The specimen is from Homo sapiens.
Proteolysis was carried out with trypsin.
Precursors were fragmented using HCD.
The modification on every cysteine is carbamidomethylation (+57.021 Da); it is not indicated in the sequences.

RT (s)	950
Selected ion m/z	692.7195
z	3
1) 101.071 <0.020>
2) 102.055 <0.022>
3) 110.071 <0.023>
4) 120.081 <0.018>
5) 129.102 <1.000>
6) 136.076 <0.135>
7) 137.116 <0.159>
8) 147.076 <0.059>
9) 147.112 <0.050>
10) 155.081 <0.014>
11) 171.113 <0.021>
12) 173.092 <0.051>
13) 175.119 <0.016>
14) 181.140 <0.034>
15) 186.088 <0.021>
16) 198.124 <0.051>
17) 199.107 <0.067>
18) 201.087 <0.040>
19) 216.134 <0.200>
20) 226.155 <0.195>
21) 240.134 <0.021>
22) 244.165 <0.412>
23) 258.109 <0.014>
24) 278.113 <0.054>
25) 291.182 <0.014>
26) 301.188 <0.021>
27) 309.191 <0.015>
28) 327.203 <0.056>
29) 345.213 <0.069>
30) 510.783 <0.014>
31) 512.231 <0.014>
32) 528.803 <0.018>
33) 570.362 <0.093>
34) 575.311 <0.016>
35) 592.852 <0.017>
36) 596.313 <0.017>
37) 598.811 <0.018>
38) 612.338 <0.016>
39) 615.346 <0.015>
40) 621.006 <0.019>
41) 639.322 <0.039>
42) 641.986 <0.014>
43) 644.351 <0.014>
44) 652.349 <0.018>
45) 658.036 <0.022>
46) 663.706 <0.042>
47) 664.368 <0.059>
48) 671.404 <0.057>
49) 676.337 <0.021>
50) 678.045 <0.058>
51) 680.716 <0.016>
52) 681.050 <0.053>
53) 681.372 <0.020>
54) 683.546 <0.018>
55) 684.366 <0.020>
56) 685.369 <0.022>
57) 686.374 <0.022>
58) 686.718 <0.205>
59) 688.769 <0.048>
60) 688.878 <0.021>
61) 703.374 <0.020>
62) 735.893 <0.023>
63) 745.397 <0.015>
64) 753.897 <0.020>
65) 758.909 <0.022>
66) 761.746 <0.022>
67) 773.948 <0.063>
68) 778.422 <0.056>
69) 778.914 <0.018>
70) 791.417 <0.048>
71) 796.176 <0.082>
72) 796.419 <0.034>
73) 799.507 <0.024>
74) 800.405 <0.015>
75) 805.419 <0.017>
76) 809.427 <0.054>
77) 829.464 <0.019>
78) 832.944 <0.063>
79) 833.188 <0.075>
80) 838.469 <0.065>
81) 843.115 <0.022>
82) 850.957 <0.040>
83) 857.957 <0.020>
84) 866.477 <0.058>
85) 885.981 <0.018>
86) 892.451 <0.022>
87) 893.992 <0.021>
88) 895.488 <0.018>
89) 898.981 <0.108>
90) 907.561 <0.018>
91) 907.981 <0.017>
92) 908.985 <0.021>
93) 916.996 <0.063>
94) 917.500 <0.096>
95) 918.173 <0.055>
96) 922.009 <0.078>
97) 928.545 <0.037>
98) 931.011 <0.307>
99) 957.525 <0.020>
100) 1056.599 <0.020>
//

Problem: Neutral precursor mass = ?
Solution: Subtract 1.00728 from the m/z and multiply the result by 3: 2075.137 Da.

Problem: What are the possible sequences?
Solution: SKGQESFKKQEKTPKTPK [99%]

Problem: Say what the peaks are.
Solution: 129.102: y1-H2O; 244.165: y2; 931.011: y16++; 686.718: precursor-H2O+++; 216.134: b2; 226.155: y2-H2O; 917.500: b16++ iso1; 570.362: y5; 922.009: y16-H2O++; 345.213: y3; 199.107: b2-NH3; 838.469: y14++; 773.948: y13++; 916.996: b16++; 866.477: b15++; 671.404: y6; 327.203: y3-H2O; 198.124: b2-H2O; 147.112: y1; 663.706: y17+++; 639.322: b11++; 928.545: y8; 799.507: y7; 102.055: imm. E; 892.451: b8; 893.992: y15-NH3++; 753.897: b13++; 1056.599: y9; 857.957: b15-NH3++; 101.071: imm. Q; 703.374: b12++; 829.464: y14-H2O++; 621.006: y16+++; 528.803: y9++; 120.081: imm. F; 592.852: y10++; 907.981: b16-H2O++; 510.783: b9++